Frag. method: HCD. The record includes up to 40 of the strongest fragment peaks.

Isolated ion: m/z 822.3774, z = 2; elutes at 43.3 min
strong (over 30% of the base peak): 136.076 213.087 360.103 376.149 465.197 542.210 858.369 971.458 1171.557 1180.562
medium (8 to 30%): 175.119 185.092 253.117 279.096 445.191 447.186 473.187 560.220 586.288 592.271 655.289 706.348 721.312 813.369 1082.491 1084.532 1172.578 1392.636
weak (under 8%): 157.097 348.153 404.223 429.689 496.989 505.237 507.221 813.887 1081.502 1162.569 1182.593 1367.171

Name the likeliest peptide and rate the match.
1. (+42.01)-SDDISLLHESQSDR - 99%

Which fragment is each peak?
858.369  y7
360.103  b3
542.210  b5-H2O
971.458  y8
721.312  y6
473.187  b4
592.271  y5
655.289  b6-H2O
175.119  y1
560.220  b5
445.191  a4
1084.532  y9
586.288  y10++
813.369  p-H2O++
429.689  y7++
505.237  y4

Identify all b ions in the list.
b3, b4 and b5.

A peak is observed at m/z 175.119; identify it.
The peak at m/z 175.119 belongs to y1, i.e. the last residue (R), charge 1+.

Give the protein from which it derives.
RING finger protein 11 (RNF11, Q9Y3C5), residues 10 to 23.